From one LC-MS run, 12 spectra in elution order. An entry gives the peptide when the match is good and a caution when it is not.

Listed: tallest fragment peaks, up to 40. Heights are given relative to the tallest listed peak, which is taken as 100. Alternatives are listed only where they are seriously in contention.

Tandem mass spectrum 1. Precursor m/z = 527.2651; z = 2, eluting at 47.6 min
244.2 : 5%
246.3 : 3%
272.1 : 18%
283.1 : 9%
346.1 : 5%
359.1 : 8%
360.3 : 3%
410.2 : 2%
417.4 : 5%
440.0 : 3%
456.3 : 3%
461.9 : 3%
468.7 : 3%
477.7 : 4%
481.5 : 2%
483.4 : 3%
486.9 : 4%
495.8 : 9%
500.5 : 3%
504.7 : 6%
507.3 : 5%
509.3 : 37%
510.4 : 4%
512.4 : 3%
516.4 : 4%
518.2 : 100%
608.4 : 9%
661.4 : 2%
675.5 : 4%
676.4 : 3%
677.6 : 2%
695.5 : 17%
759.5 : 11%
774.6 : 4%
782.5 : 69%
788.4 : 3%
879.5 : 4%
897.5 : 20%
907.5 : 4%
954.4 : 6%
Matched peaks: 244.2: a2; 246.3: y2; 272.1: b2; 359.1: b3; 360.3: y3; 507.3: y4; 518.2: precursor-H2O++; 608.4: y5; 695.5: y6; 782.5: y7; 897.5: y8; 907.5: b8
ID: [Carbamidomethyl]-VDSSTFNVK, 0.55; alternatively VD[Carbamidomethyl]SSTFNVK, 0.15
These differ only in where the modification sits.

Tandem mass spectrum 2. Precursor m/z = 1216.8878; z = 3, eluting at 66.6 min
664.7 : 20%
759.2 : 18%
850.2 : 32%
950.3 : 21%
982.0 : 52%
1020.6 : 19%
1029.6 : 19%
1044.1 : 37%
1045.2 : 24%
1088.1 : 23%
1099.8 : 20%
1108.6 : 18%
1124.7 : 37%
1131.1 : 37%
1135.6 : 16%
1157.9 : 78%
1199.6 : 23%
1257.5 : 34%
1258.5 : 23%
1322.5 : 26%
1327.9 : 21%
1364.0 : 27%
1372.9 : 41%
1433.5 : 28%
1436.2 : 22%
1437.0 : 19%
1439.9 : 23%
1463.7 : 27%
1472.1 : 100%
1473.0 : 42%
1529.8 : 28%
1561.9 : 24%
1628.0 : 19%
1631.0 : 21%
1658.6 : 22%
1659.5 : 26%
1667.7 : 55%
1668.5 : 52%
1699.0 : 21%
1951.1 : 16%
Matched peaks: 664.7: y12++; 759.2: b8-H2O; 850.2: y16++; 950.3: y18++; 982.0: y28+++; 1020.6: b30-H2O+++ or y29+++; 1029.6: y9; 1044.1: y20++; 1108.6: y21++; 1135.6: b11; 1157.9: y22++ or y10; 1257.5: y24++; 1322.5: y25++; 1327.9: y12; 1364.0: y26-H2O++ or y26-NH3++; 1372.9: y26++; 1433.5: b14; 1439.9: b28++; 1463.7: y28-NH3++ or y28-H2O++; 1472.1: y28++; 1529.8: y29++; 1631.0: y31++; 1667.7: b32++; 1699.0: y16
ID: GSDESDDAKTEAQVQ[Deamidated]STAEAGQDVAKEEQAQEPAK, 0.50; alternatively GSDESDDAKTEAQVQSTAEAGQ[Deamidated]DVAKEEQAQEPAK, 0.15; alternatively GSDESDDAKTEAQVQSTAEAGQDVAKEEQ[Deamidated]AQEPAK, 0.05; alternatively GSDESDDAKTEAQVQSTAEAGQDVAKEEQAQ[Deamidated]EPAK, 0.05
These differ only in where the modification sits.

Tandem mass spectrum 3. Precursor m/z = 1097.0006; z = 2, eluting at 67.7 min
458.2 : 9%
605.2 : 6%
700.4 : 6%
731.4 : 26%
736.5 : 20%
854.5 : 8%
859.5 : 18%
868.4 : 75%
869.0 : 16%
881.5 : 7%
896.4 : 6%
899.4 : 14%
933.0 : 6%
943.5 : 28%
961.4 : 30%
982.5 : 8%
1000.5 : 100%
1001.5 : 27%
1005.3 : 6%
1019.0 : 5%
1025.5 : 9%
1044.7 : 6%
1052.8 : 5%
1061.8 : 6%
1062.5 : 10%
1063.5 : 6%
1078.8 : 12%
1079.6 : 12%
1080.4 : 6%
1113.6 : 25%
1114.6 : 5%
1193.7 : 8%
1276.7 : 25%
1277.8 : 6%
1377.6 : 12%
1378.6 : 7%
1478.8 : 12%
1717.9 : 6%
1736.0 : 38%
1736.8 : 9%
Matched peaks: 458.2: b4; 731.4: y7; 859.5: y16-H2O++; 868.4: y16++; 899.4: b8-H2O; 933.0: y17++; 943.5: y9; 961.4: y18++; 982.5: y10-H2O; 1000.5: y10; 1001.5: y10 M+1; 1019.0: y19++; 1062.5: b9-H2O; 1063.5: b9-H2O M+1; 1113.6: y11; 1114.6: y11 M+1; 1193.7: b10; 1276.7: y12; 1277.8: y12 M+1; 1377.6: y13; 1378.6: y13 M+1; 1478.8: y14; 1717.9: y16-H2O; 1736.0: y16; 1736.8: y16 M+1
ID: [Carbamidomethyl]-VDGEPC[Carbamidomethyl]TTYIGPDGAGHYVK, 0.85

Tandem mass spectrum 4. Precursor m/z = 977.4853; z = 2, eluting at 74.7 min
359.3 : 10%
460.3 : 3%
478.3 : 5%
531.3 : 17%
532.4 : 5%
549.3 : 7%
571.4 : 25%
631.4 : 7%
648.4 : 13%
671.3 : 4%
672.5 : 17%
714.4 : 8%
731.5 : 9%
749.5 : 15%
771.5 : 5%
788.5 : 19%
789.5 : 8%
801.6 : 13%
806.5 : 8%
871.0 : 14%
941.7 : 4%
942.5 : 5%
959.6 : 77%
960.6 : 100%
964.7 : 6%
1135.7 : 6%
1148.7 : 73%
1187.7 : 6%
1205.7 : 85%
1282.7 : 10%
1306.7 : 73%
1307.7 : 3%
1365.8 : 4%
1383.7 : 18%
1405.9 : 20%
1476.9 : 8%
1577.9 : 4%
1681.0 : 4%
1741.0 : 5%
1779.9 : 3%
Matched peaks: 359.3: b3-H2O; 460.3: b4-H2O; 478.3: b4; 531.3: b5-H2O; 549.3: b5; 571.4: y5; 631.4: b6-NH3; 648.4: b6; 672.5: y6; 731.5: b7-H2O; 749.5: b7; 788.5: b8-H2O; 801.6: y7; 806.5: b8; 871.0: y16++; 964.7: y8; 1135.7: b11-H2O; 1148.7: y10; 1187.7: y11-H2O; 1205.7: y11; 1282.7: b12; 1306.7: y12; 1307.7: y12 M+1; 1365.8: b13-H2O; 1383.7: b13; 1405.9: y13; 1476.9: y14; 1577.9: y15; 1681.0: b16; 1741.0: y16; 1779.9: b17
ID: [Carbamidomethyl]-GVYTAVTGPSYETPAEVR, 0.65

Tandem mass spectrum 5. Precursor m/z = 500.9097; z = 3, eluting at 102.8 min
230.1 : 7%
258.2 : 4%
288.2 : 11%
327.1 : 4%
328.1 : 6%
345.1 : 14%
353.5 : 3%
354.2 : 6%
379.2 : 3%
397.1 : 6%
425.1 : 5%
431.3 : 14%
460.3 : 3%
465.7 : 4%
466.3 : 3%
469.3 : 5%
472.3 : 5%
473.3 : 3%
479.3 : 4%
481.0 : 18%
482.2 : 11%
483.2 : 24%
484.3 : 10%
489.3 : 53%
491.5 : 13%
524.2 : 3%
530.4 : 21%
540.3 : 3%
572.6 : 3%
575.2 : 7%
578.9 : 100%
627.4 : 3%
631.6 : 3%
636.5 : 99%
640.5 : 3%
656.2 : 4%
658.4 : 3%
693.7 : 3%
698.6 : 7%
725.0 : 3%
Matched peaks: 230.1: b2; 288.2: y6+++; 327.1: b3-H2O; 328.1: b3-NH3; 345.1: b3; 431.3: y6++; 481.0: y7++; 524.2: b5-NH3; 530.4: y8++; 578.9: y9++; 636.5: y10++; 640.5: b6
ID: DNDPVVFLEH[Carbamidomethyl]MK, 0.55; alternatively DNDPVVFLEHM[Carbamidomethyl]K, 0.10
These differ only in where the modification sits.

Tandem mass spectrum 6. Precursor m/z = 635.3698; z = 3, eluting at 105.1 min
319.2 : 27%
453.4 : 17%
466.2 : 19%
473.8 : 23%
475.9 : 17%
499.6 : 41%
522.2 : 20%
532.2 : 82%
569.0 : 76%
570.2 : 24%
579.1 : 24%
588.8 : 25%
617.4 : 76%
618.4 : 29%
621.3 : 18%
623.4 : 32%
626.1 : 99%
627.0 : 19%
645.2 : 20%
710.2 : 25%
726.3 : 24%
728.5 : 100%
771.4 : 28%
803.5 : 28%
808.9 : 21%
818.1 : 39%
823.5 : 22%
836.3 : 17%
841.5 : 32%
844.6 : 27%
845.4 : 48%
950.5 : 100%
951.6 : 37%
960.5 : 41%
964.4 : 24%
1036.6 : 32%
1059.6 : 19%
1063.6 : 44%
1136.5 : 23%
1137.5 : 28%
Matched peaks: 453.4: y4-H2O; 473.8: b9-H2O++; 522.2: y15+++; 532.2: b10++; 588.8: b11++; 617.4: b12++; 621.3: y12++; 728.5: y7; 808.9: y16-H2O++; 818.1: y16++; 841.5: y8; 964.4: b9; 1063.6: b10
ID: [Carbamidomethyl]-IVAVSHVSNVLGTVNPIK, 0.35

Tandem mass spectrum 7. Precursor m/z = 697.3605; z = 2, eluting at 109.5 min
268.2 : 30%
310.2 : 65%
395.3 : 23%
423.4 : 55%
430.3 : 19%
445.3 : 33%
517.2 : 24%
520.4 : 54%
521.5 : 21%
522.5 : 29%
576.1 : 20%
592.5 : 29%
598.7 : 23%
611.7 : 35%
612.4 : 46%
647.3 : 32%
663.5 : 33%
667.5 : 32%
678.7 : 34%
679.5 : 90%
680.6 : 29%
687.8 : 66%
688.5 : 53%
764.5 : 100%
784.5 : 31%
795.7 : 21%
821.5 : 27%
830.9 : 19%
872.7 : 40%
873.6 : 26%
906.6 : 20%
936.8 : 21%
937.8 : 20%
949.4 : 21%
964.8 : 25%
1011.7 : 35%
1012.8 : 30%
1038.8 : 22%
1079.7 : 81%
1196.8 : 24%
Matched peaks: 430.3: b3; 445.3: y4; 517.2: b4; 592.5: y5; 612.4: b5-H2O; 663.5: y6; 688.5: precursor-H2O++; 764.5: y7; 784.5: b7-H2O; 949.4: b8; 964.8: y9; 1079.7: y10
ID: [Carbamidomethyl]-AWDSITAFGQLK, 0.70

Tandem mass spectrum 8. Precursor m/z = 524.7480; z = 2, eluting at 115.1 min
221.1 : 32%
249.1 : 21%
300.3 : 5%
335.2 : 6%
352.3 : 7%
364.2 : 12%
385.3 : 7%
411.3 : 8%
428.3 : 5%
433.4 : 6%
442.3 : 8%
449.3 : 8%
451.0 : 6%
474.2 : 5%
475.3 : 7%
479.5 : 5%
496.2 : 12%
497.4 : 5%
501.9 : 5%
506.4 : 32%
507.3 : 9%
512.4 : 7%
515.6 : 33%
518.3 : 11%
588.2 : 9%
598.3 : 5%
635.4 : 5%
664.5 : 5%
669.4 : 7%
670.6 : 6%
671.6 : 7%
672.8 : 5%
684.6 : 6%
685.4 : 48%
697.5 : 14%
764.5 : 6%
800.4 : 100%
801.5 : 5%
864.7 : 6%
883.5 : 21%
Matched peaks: 221.1: a2; 249.1: b2; 335.2: y2-NH3; 352.3: y2; 364.2: b3; 442.3: b7++; 515.6: precursor-H2O++; 588.2: y4; 598.3: b5; 669.4: a6; 685.4: y5; 697.5: b6; 800.4: y6; 801.5: y6 M+1; 883.5: b7
ID: TFDPHVWF, 0.99

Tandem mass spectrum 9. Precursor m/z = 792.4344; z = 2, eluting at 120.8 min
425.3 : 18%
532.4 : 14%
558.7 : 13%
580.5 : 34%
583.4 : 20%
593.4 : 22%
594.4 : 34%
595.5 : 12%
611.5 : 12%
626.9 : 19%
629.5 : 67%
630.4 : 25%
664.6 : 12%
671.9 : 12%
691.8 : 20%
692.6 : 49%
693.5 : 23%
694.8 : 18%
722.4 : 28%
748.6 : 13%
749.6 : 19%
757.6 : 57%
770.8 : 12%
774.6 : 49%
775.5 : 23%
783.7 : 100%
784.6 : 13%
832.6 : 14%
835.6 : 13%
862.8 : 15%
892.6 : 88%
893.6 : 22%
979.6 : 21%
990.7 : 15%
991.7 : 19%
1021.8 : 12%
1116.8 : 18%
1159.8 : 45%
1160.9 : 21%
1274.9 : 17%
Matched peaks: 425.3: b4; 580.5: y11++; 593.4: b6; 594.4: y5; 595.5: y5 M+1; 692.6: b7; 693.5: b7 M+1; 694.8: y13++; 722.4: y6; 749.6: b8; 783.7: precursor-H2O++; 835.6: y7; 862.8: b9; 892.6: y8; 893.6: y8 M+1; 990.7: b10; 991.7: y9; 1159.8: y11; 1160.9: y11 M+1; 1274.9: y12
ID: [Delta:H(2)C(2)]-AVIDPAVGLQGYQAR, 0.85

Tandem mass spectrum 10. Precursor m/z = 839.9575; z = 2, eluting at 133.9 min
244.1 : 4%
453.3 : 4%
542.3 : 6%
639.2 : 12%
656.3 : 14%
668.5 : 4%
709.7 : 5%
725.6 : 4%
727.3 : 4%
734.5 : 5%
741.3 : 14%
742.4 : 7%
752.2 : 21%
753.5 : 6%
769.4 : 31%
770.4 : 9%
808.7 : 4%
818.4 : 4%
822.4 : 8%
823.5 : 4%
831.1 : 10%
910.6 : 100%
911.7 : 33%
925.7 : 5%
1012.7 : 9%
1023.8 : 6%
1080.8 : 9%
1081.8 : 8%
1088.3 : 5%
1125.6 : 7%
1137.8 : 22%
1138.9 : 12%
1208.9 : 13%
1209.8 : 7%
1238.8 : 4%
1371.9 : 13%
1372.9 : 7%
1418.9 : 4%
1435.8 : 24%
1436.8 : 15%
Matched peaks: 244.1: y2; 453.3: b3-H2O; 542.3: b4; 656.3: b6; 769.4: b7; 770.4: b7 M+1; 831.1: precursor-H2O++; 910.6: y8; 911.7: y8 M+1; 1023.8: y9; 1080.8: y10; 1137.8: y11; 1138.9: y11 M+1; 1208.9: y12; 1371.9: y13; 1372.9: y13 M+1; 1418.9: b13-NH3; 1435.8: b13; 1436.8: b13 M+1
ID: [Carbamidomethyl]-YSYAGGIPLETLIPK, 0.70

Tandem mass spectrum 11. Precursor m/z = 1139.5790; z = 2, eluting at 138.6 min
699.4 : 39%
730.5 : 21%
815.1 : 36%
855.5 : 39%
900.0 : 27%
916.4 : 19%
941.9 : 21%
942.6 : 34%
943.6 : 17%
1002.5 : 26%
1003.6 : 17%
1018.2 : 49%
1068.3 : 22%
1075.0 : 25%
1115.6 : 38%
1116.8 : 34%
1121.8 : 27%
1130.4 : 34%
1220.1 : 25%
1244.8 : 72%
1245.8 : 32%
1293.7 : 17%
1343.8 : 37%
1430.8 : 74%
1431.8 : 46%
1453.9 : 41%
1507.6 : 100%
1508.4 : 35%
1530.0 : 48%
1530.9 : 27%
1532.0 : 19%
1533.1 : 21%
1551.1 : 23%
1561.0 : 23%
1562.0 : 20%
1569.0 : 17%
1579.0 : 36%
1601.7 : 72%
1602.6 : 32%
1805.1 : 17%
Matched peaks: 699.4: y5; 730.5: b7-H2O; 815.1: y13++; 855.5: y6; 916.4: b9-H2O or y15++; 1002.5: y7; 1003.6: y7 M+1; 1018.2: y17++; 1075.0: y18++; 1115.6: y8; 1116.8: y8 M+1; 1130.4: precursor-H2O++; 1244.8: y9; 1245.8: y9 M+1; 1343.8: y10; 1430.8: y11; 1431.8: y11 M+1; 1530.0: y12; 1530.9: y12 M+1; 1561.0: b14-H2O; 1562.0: b14-H2O M+1; 1579.0: b14; 1805.1: b16
ID: EIGFSDVVSVELFRPEYYK selected as M+1, 0.99

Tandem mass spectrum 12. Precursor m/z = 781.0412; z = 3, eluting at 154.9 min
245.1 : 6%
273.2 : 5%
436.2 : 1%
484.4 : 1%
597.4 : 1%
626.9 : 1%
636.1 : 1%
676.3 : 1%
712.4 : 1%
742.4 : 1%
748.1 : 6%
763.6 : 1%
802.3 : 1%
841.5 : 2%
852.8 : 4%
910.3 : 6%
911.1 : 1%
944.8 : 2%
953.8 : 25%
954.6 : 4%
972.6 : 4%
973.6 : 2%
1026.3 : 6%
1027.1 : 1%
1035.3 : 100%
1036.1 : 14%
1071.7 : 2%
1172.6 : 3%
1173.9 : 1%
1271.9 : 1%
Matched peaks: 245.1: a2; 273.2: b2; 597.4: y5; 712.4: y6; 841.5: y7; 852.8: y15++; 910.3: y16++; 953.8: y17++; 972.6: y8; 973.6: y8 M+1; 1035.3: y18++; 1172.6: y10
ID: [Delta:H(2)C(2)]-VFYSDTEMAVTVMEDLSHLK, 0.80

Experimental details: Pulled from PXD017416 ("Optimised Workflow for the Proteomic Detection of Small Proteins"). Species: Bacillus subtilis subsp. subtilis str. 168. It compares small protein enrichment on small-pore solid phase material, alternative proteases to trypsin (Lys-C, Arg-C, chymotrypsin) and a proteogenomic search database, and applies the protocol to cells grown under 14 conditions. Sample conditions: strain: 168 trp+; material: cells; extract: trypsin digest; method: LTQ Orbitrap Elite, CID. Enzyme: trypsin. How were the ions fragmented? By CID. Fragment tolerance: 0.5 m/z.